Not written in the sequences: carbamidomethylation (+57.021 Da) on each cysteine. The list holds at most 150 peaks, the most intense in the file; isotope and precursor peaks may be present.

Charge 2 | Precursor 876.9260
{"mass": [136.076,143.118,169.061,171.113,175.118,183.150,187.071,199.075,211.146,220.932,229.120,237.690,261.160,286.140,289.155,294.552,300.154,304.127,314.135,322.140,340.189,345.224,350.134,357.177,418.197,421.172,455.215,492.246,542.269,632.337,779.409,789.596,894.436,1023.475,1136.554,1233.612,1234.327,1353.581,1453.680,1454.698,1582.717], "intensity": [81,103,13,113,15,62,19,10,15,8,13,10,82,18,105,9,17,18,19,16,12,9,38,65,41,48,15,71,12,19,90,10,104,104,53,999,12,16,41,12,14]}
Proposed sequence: AVEGYPLEDFSAEAVR
Conf.: near certain, 99%
Mods: none
Elemental formula: C78H117N19O27
Monoisotopic mass: 1751.8366 Da
Explained intensity: 82%
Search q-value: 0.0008
Source protein: ATP synthase subunit delta, mitochondrial (BJF96_g3344, A0A2J8C9C5)
Position in protein: 113-128
Species: Verticillium dahliae
Measured neutral mass: 1751.837 Da
Specificity: one end was not made by the enzyme
What each peak is: y1 = 175.118, y3 = 345.224, y6 = 632.337, y7 = 779.409, y8 = 894.436, y9 = 1023.475, y10 = 1136.554, y11 = 1233.612, y13 = 1453.680, y14 = 1582.717, b2 = 171.113, b3 = 300.154, b4 = 357.177, a2 = 143.118, EG-H2O internal = 169.061, PL-CO internal = 183.150, EG internal = 187.071, PL internal = 211.146, VE internal = 229.120, VEG internal = 286.140, PLE internal = 340.189, EGY internal = 350.134, DFSA internal = 421.172, PLED internal = 455.215, immonium Y = 136.076

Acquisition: The sample was obtained from Verticillium dahliae JR2. The digestion used trypsin. Data were collected on Q Exactive HF. Where isotope peaks gave a fragment's charge, it was converted to its singly charged m/z.